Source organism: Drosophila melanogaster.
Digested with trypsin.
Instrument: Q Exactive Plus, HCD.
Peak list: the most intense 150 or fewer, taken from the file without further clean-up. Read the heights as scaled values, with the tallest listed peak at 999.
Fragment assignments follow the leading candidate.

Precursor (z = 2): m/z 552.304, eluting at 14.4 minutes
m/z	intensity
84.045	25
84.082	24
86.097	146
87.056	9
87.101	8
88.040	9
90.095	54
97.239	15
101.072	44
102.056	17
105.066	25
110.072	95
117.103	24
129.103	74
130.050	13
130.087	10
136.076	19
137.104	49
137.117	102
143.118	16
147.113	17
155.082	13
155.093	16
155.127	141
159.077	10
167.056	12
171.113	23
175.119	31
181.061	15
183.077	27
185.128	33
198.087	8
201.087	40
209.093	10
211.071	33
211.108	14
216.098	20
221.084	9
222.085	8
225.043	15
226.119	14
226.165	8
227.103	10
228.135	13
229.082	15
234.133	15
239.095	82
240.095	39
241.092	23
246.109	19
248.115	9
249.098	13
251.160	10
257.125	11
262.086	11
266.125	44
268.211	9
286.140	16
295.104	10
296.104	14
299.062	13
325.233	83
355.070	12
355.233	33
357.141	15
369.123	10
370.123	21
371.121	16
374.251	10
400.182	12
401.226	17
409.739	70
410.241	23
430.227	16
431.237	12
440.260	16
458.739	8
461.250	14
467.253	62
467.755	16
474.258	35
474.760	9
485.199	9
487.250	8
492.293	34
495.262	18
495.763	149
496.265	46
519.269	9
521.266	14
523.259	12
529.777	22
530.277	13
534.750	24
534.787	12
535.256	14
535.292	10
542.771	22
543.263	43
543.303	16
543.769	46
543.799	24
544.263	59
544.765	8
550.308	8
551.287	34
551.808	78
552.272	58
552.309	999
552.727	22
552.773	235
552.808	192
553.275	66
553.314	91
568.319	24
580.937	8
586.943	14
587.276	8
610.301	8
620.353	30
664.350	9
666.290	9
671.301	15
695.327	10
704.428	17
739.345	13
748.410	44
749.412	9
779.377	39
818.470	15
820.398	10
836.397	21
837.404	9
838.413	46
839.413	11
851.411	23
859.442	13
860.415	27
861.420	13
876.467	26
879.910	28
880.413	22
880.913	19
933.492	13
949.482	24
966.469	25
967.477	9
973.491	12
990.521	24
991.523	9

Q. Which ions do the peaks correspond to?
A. 155.127: y1+, 268.211: y2+, 325.233: y3+, 440.260: y4+, 568.319: y5+, 704.428: y6+, 818.470: y7+, 409.739: y7++, 933.492: y8+, 467.253: y8++, 990.521: y9+, 495.763: y9++, 171.113: b2+, 286.140: b3+, 400.182: b4+, 664.350: b6+, 779.377: b7+, 836.397: b8+, 949.482: b9+, 137.117: y1-H2O+, 550.308: y5-H2O+, 401.226: y7-NH3++, 458.739: y8-NH3++, 973.491: y9-NH3+, 487.250: y9-NH3++, 519.269: b5-NH3+, 143.118: a2+, 543.303: precursor-H2O++, 552.309: precursor++, 84.045: Q-NH3 immonium, 86.097: L/I immonium, 87.056: N immonium, 88.040: D immonium, 101.072: Q immonium, 87.101: L/I immonium 13C, 410.241: y7++ 13C, 467.755: y8++ 13C, 496.265: y9++ 13C, 552.808: precursor++ 13C, 553.314: precursor++ 13C2, 837.404: b8+ 13C, 991.523: y9+ 13C

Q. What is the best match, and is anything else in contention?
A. LGDNK[Label:13C(6)15N(2)]QDGIK[Label:13C(6)15N(2)]
ID confidence: 99%

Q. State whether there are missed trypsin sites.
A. No missed sites.

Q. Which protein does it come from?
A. Nuclear pore complex protein Nup58 (Nup58, Q9VDV3), residues 299 to 308.